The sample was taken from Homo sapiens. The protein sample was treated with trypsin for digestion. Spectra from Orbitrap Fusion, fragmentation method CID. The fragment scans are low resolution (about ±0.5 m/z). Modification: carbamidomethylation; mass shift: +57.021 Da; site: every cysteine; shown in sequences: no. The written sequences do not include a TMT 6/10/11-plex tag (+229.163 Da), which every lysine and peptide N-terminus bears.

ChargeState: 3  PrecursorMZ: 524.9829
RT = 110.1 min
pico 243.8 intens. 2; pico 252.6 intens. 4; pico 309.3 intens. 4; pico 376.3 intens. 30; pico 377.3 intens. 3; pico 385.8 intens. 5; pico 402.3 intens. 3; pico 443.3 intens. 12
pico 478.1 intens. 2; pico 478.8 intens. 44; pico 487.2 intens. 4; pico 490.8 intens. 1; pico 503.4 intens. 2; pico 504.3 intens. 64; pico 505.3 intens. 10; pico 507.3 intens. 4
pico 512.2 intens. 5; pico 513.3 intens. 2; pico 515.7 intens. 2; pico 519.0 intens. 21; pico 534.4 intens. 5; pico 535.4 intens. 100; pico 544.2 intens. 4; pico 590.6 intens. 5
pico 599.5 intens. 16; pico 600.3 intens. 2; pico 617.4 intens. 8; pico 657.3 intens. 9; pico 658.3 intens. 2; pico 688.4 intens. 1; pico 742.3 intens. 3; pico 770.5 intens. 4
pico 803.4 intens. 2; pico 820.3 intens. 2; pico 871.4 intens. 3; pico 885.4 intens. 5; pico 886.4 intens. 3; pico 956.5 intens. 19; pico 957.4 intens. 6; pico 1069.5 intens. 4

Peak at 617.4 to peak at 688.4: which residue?
With a residue mass of 71.0, alanine (A) matches the gap of 71.0.

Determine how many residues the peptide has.
It contains 10 residues.

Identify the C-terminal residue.
Lysine, written K.

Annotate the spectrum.
252.6 y2^2 | 309.3 y3^2 | 376.3 y1 | 377.3 y1 iso1 | 385.8 b5^2 | 402.3 y5^2 | 443.3 b6^2 | 478.8 b7^2 | 487.2 y2-NH3 | 504.3 y2 | 505.3 y2 iso1 | 519.0 p-H2O^3 | 535.4 b8^2 | 544.2 b3 | 599.5 b9^2 | 617.4 y3 | 657.3 b4 | 658.3 b4 iso1 | 688.4 y4 | 770.5 b5 | 803.4 y5 | 885.4 b6 | 886.4 b6 iso1 | 956.5 b7 | 957.4 b7 iso1 | 1069.5 b8

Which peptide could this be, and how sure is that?
1) GQEILDALQK: 99%

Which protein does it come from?
Nesprin-1 (SYNE1, Q8NF91), residues 3002 to 3011.

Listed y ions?
y1, y2, y3, y4 and y5.